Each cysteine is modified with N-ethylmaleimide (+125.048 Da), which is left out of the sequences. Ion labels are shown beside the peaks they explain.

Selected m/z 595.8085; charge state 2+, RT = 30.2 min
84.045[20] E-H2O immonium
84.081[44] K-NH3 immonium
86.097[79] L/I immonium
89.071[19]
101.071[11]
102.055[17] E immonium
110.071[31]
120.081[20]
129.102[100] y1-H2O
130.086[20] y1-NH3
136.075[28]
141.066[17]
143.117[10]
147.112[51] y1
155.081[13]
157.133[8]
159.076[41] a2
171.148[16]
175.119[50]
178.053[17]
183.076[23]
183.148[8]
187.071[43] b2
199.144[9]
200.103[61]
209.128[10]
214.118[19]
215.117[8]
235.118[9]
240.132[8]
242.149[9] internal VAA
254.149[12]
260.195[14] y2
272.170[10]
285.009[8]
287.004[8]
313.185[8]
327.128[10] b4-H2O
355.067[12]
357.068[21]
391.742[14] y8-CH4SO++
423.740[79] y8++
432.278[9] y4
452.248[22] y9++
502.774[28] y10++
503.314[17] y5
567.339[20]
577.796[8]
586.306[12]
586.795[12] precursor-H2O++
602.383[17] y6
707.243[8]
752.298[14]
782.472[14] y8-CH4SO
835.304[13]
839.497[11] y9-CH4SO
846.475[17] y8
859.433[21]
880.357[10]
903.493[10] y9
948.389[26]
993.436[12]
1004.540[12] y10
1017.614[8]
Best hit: GETGPM(+15.99)VAATLK
Estimated confidence: 0.99
Modifications: oxidation on M6
Mass error: +1.0 ppm
Explained intensity: 53%
Bonds covered: 8 of 11
Protein: Ryanodine receptor 2 (Ryr2, B0LPN4)
Location: 3737-3748
Organism: Rattus norvegicus
Observed mass: 1189.602 Da
Residues the ladder does not order: G1-E2, P5-M6, A9-T10

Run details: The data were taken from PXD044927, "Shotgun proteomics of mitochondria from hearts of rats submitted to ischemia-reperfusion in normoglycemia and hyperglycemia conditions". Organism(s): Rattus norvegicus. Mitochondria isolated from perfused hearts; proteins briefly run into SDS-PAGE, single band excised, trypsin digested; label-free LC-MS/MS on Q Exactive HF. The sample: material: cardiac mitochondria; treatment: ex vivo ischemia-reperfusion; medium: hyperglycemic Krebs-Henseleit buffer. The peptides come from proteins digested with trypsin. The experiment used Q Exactive HF as its mass spectrometer.